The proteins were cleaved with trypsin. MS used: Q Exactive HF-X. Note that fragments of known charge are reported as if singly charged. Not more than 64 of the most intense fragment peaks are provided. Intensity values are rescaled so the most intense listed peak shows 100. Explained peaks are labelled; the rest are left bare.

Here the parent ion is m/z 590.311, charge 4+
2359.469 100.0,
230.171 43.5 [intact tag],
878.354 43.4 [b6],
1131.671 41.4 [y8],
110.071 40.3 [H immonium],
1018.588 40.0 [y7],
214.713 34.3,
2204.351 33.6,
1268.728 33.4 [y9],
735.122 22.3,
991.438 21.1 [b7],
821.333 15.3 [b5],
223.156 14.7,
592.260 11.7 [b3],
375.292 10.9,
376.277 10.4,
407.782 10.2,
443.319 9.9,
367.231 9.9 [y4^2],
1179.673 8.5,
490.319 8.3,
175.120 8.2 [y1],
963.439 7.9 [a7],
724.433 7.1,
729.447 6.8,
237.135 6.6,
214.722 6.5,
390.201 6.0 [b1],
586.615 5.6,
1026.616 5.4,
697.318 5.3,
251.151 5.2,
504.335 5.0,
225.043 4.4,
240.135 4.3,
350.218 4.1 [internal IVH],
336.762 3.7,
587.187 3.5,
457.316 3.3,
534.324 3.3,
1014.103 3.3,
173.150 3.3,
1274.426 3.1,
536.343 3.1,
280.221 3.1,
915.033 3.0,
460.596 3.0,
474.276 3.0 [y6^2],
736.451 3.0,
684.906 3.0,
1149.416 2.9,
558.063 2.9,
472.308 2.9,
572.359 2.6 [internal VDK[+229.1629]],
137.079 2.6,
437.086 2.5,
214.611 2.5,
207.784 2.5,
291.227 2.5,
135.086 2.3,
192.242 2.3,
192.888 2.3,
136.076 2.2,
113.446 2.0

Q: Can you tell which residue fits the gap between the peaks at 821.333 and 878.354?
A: The gap comes to 57.021. The residue that fits is glycine (G), residue mass 57.021.

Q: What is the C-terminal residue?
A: Arginine (R).

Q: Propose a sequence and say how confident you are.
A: [+229.1629]-C[+57.0215]SDNDGIVHIAVDK[+229.1629]NSR
Confidence in the match: near certain, 99%

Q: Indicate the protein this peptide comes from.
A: Inner nuclear membrane protein Man1 (LEMD3, Q9Y2U8), residues 814 to 830.

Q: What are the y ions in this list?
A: y1, y4, y6, y7, y8 and y9.